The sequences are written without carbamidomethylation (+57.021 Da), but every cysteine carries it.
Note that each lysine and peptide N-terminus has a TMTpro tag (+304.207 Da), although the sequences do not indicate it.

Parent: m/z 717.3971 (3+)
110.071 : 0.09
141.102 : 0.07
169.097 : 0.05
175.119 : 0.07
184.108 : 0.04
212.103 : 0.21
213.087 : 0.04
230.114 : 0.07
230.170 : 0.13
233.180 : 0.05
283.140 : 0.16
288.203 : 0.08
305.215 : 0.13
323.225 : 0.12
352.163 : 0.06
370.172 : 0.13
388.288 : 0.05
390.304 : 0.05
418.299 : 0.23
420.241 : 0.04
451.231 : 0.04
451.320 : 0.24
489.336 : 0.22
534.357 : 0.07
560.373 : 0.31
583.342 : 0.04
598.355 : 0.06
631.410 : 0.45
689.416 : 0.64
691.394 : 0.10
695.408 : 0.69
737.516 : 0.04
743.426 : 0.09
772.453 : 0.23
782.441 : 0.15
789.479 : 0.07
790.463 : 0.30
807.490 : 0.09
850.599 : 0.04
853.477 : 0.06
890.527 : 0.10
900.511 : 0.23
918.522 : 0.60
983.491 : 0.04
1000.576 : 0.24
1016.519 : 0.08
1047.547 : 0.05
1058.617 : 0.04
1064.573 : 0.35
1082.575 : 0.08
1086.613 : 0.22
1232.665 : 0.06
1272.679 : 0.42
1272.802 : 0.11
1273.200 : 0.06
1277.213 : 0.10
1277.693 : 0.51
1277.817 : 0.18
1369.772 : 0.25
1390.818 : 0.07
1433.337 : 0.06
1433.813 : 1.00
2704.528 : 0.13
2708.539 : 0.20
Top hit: LAAETQPAPNASPM[Oxidation]K - firm, 99%
PTMs: oxidation on M14; Molecular formula: C81[13C]14H158N20[15N]4O29S; Precursor error: -0.2 ppm; Share of listed intensity explained: 60%; Bond coverage: 12 of 14; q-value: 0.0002; Stretches of unproven order: P7-A8, P9-N10
Labelled peaks: internal PA-28 (141.102) | internal PA (169.097) | internal PN-28 (184.108) | internal PN (212.103) | internal TQ (230.114) | internal APN (283.140) | whole tag (305.215) | internal PNAS (370.172) | a_1 (390.304) | b_1 (418.299) | internal PAPNA (451.231) | y_1 (451.320) | b_2 (489.336) | y_2-64 (534.357) | b_3 (560.373) | y_2 (598.355) | y_3-64 (631.410) | b_4 (689.416) | y_3 (695.408) | b_5-18 (772.453) | y_4 (782.441) | y_5-64 (789.479) | b_5 (790.463) | y_5 (853.477) | a_6 (890.527) | b_6-18 (900.511) | b_6 (918.522) | y_7-64 (1000.576) | y_7-17 (1047.547) | a_8 (1058.617) | y_7 (1064.573) | b_8 (1086.613) | y_9 (1232.665)

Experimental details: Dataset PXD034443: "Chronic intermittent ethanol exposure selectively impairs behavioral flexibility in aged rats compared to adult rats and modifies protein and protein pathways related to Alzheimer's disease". This sample is of Rattus norvegicus origin. The sample: material: hippocampus; time: young adult (8 weeks old at start); tmt mix: ethanol gavage and water gavage rats; fraction: 2. Digestion: trypsin. Instrument: Q Exactive HF.